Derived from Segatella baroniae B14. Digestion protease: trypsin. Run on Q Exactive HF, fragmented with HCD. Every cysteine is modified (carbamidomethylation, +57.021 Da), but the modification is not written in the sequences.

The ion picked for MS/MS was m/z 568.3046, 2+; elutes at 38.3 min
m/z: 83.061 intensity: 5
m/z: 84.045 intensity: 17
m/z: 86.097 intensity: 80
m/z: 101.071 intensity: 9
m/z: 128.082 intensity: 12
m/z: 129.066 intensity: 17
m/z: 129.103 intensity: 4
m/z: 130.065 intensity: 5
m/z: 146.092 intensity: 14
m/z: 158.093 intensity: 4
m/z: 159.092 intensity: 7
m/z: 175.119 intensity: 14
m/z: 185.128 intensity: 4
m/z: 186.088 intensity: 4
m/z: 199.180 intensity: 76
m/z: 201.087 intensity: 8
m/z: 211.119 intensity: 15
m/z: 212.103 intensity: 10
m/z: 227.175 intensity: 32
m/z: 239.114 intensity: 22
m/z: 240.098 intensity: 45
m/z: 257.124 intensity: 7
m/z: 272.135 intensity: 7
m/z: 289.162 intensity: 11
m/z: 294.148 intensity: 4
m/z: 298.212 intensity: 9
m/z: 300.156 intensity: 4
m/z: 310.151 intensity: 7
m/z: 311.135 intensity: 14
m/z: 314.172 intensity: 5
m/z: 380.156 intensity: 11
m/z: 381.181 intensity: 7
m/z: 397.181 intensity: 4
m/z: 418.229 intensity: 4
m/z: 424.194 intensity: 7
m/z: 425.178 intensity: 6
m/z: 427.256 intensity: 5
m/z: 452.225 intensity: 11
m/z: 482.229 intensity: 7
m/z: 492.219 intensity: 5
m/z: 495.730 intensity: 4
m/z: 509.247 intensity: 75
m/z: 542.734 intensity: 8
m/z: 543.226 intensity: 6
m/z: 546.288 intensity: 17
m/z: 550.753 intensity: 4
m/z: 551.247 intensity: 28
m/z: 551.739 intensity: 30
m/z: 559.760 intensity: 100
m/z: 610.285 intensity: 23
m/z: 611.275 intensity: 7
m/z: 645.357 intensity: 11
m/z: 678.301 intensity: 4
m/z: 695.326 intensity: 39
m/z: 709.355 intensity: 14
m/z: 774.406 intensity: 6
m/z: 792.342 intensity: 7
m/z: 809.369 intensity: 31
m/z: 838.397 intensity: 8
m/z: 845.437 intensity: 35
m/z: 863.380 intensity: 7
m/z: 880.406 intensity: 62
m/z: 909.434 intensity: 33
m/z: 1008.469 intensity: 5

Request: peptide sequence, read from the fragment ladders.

With a charge of 2+, the precursor at m/z 568.3046 amounts to 1134.595 Da as a neutral molecule.

With water plus a proton (19.018) as the starting point, the y ladder from the C-terminus reads:
y2 294.148: +275.130 = a gap (could be F + Q, or K + M(+15.99), in either order)
y3 381.181: +87.033 = S
y4 482.229: +101.048 = T
y? 610.285: +128.056 = a gap (could be Q, or A + G, in either order)
y? 709.355: +99.070 = V
y? 838.397: +129.042 = E
y? 909.434: +71.037 = A
Step from the final y ion to the whole peptide (MH+): 226.17 = possibly L/I + L/I

b series read N-terminus first; origin at a proton (1.007):
b2 227.175: +226.168 = possibly L/I + L/I
b3 298.212: +71.037 = A
b4 427.256: +129.044 = E

These singly charged ions give only part of the sequence: <226.168>AEV<128.056>TS<275.130>.

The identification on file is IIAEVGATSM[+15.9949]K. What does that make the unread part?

Gap 226.168 -> II (226.168)
Gap 128.056 -> GA (128.059)
Gap 275.130 -> M[+15.9949]K (275.130)
Its calculated mass is 1134.595 Da, and the precursor gives 1134.595.

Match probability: 0.99
Fragment matches: 84.045: imm(E-H2O), 86.097: imm(L/I), 129.103: y1-H2O, 199.180: a2, 227.175: b2, 294.148: y2, 298.212: b3, 300.156: int(AEV), 314.172: int(IAE), 381.181: y3, 418.229: y4-CH4SO, 427.256: b4, 482.229: y4, 546.288: y6-CH4SO, 610.285: y6, 645.357: y7-CH4SO, 709.355: y7, 838.397: y8, 845.437: y9-CH4SO, 909.434: y9
Likely co-fragmented peptide: QQANWGYNR/2 at m/z 568.77, with 175.119: y1, 257.124: b2, 289.162: y2, 452.225: y3, 509.247: y4, 695.326: y5, 809.369: y6, 880.406: y7, 1008.469: y8